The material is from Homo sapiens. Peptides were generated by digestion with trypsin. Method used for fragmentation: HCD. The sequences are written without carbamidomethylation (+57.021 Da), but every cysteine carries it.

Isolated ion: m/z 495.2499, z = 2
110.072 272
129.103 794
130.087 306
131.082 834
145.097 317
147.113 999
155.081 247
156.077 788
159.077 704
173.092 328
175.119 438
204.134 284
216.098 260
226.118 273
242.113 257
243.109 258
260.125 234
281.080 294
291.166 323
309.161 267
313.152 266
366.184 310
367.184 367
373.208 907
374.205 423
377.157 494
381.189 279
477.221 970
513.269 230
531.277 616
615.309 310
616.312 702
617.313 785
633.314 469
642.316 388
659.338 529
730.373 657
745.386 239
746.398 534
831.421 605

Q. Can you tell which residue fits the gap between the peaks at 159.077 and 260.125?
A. The match is threonine (T): gap 101.048, residue mass 101.048.

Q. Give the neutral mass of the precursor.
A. By the relation M = (m/z − 1.00728) × 2, M is 988.485 Da.

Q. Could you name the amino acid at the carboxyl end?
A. Lysine, i.e. K.

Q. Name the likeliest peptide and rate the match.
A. SATAQGTPEK
ID confidence: 99%
Could also be: n/a

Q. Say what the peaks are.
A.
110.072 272 unknown
129.103 794 y1-H2O
130.087 306 y1-NH3
131.082 834 a2
145.097 317 internal-AT-CO
147.113 999 y1
155.081 247 internal-AT-H2O
156.077 788 unknown
159.077 704 b2
173.092 328 internal-AT
175.119 438 unknown
204.134 284 unknown
216.098 260 unknown
226.118 273 unknown
242.113 257 b3-H2O
243.109 258 unknown
260.125 234 b3
281.080 294 unknown
291.166 323 unknown
309.161 267 unknown
313.152 266 b4-H2O
366.184 310 unknown
367.184 367 unknown
373.208 907 y3
374.205 423 unknown
377.157 494 unknown
381.189 279 unknown
477.221 970 unknown
513.269 230 y5-H2O
531.277 616 y5
615.309 310 unknown
616.312 702 unknown
617.313 785 unknown
633.314 469 unknown
642.316 388 y6-NH3
659.338 529 y6
730.373 657 y7
745.386 239 unknown
746.398 534 unknown
831.421 605 y8